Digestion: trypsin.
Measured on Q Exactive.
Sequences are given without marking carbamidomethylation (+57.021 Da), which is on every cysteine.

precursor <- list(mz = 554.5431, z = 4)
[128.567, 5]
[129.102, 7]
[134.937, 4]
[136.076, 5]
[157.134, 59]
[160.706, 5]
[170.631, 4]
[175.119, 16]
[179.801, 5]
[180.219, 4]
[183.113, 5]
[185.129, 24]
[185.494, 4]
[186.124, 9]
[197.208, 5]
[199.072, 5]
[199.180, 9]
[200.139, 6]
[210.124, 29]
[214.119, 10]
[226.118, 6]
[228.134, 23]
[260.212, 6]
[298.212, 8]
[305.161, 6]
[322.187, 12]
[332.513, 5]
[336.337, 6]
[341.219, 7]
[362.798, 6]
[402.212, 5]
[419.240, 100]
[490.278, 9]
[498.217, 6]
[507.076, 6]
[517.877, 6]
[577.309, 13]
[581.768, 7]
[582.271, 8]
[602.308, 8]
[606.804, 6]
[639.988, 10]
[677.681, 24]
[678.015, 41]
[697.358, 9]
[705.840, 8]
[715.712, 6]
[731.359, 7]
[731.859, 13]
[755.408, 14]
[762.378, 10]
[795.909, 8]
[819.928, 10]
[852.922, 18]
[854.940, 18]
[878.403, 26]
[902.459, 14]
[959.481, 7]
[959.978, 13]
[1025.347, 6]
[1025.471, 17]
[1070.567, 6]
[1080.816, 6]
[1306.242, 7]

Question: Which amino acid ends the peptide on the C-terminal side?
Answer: Arginine (R).

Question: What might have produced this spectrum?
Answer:
#1 ALLNVDKLSVHFGDESAPFR, 0.99

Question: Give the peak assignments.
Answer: 157.134 a2, 175.119 y1, 185.129 b2, 186.124 internal-NV-28, 200.139 internal-LN-28, 210.124 y3(2+), 214.119 internal-NV, 228.134 internal-LN, 298.212 b3, 305.161 y2-17, 322.187 y2, 341.219 internal-LLN, 402.212 y3-17, 419.240 y3, 490.278 y4, 577.309 y5, 581.768 y10(2+), 582.271 y10(2+) iso1, 639.988 y17(3+), 677.681 y18(3+), 678.015 y18(3+) iso1, 731.359 y13(2+), 755.408 b14(2+), 819.928 b15(2+), 852.922 y15(2+), 878.403 y8, 902.459 y16(2+), 959.481 y17(2+), 959.978 y17(2+) iso1, 1025.471 y9

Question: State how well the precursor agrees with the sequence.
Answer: The deviation from the calculated m/z of 554.5431 is 0.0 ppm.

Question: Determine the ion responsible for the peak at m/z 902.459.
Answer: Assignment for m/z 902.459: y16(2+), i.e. the last 16 residues (VDKLSVHFGDESAPFR), charge 2+.

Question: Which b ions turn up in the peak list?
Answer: b2, b3, b14 and b15.

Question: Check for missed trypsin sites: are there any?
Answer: 1 left uncut: after K7.